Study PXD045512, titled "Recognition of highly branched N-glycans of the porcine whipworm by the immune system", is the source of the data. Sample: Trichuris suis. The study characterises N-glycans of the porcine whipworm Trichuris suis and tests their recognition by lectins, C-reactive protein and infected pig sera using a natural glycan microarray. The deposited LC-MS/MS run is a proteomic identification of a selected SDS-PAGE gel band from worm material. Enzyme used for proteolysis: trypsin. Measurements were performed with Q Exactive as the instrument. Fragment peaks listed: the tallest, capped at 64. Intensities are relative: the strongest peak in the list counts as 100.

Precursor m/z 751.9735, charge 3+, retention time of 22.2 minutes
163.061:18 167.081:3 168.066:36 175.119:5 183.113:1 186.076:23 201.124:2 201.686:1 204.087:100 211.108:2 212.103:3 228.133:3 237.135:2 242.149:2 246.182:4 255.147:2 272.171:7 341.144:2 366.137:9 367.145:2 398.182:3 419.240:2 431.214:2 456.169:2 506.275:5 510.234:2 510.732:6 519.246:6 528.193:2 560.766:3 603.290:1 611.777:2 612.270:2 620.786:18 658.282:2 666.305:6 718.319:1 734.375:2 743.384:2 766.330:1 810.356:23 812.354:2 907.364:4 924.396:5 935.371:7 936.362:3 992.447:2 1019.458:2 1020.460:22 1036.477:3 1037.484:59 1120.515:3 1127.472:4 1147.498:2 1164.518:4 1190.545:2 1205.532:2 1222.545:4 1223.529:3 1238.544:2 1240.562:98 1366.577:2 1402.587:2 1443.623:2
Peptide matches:
#1 IN(HexNAc2Hex5)GSC(cam)SFPR: strong
Modified residues: an N-glycan of composition HexNAc2Hex5 on N2 and carbamidomethylation on C5
Explained intensity: 75%
Cleavages seen: 7 of 8
Neutral mass: 2252.899 Da
Residues the ladder does not order: G3-S4
Assignments: 175.119 -> y1; 272.171 -> y2; 419.240 -> y3; 506.275 -> y4; 666.305 -> y5; 810.356 -> y7; 924.396 -> y8; 228.133 -> b2; 766.330 -> b7; 255.147 -> y2-NH3; 907.364 -> y8-NH3; 211.108 -> b2-NH3; 168.066 -> oxonium HexNAc-2H2O; 186.076 -> oxonium HexNAc-H2O; 204.087 -> oxonium HexNAc; 366.137 -> oxonium HexHexNAc; 519.246 -> Y0++; 528.193 -> oxonium Hex2HexNAc; 620.786 -> Y1++; 1037.484 -> Y0; 1240.562 -> Y1; 1443.623 -> Y2